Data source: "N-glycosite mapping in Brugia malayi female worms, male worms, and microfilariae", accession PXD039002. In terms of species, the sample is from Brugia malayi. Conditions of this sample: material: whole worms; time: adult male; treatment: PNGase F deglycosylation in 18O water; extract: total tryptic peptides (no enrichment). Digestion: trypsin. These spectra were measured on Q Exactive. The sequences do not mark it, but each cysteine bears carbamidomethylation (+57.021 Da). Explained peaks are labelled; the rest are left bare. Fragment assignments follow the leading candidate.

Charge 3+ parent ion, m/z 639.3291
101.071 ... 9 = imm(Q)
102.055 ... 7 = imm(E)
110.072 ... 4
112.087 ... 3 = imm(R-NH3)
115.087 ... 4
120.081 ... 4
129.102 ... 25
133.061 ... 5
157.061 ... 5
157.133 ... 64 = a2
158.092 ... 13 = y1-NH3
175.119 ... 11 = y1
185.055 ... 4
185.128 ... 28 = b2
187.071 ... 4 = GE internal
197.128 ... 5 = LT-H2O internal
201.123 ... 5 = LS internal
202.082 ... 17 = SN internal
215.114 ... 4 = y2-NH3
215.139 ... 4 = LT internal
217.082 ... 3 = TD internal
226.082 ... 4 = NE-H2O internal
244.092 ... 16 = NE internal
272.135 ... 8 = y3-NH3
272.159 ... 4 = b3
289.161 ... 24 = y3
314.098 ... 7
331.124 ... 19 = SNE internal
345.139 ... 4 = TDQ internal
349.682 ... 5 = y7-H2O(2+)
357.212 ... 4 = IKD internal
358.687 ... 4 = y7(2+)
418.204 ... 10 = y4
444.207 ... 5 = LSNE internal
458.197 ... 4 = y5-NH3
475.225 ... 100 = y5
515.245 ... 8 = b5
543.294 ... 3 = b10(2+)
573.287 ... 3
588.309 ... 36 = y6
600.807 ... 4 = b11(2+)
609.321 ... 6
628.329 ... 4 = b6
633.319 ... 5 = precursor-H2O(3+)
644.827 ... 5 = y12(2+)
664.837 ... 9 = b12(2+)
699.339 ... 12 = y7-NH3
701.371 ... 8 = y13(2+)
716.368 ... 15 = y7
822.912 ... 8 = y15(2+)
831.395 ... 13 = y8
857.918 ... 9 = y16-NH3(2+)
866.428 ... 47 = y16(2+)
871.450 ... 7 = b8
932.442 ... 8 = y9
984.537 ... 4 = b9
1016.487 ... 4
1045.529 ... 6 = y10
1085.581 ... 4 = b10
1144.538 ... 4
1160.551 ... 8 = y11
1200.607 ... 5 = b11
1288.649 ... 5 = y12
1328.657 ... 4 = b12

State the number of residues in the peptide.
Residue count: 18.

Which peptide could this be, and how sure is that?
ALSNEIKDLTDQLGEGGR (99%)

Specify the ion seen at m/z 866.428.
The peak at m/z 866.428 is assigned to y16(2+), which represents the last 16 residues (SNEIKDLTDQLGEGGR), charge 2+.

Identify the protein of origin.
Bm3307 (bma-unc-54.1, A0A0H5S2M8), residues 1497 to 1514 (other genes whose proteins hold it: 2).